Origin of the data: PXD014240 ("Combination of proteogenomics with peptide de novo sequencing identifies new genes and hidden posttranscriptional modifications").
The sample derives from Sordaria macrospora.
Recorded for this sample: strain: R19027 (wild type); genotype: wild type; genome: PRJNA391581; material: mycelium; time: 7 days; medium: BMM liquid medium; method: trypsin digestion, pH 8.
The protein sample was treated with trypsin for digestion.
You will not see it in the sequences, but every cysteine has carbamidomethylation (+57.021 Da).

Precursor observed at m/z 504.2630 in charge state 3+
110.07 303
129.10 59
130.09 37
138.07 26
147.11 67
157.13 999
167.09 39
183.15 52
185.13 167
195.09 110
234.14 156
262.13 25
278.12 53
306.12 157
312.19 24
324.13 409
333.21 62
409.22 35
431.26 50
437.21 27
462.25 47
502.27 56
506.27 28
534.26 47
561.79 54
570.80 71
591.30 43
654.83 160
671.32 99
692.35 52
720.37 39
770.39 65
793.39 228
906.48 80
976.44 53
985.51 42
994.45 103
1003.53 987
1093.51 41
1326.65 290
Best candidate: AIEGHPITTEEVSK [0.99]
PTMs: none | Elemental formula: C65H107N17O24 | Monoisotopic mass: 1509.7675 Da | Explained intensity: 84% | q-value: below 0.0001 | Source protein: SMP domain-containing protein (SMACR_03184, A0A8S9A5M4) | Residues: 19-32 | Measured neutral mass: 1509.767 Da
Annotated peaks: 129.10 (y1-H2O); 130.09 (y1-NH3); 147.11 (y1); 157.13 (a2); 167.09 (internal GH-CO); 185.13 (b2); 195.09 (internal GH); 234.14 (y2); 306.12 (internal EGH-H2O); 312.19 (internal PIT); 324.13 (internal EGH); 333.21 (y3); 437.21 (internal IEGH); 462.25 (y4); 502.27 (y9++); 561.79 (y10-H2O++); 570.80 (y10++); 591.30 (y5); 654.83 (y12-H2O++); 671.32 (internal PITTEE); 692.35 (y6); 720.37 (y13++); 793.39 (y7); 906.48 (y8); 985.51 (y9-H2O); 1003.53 (y9); 1326.65 (y12)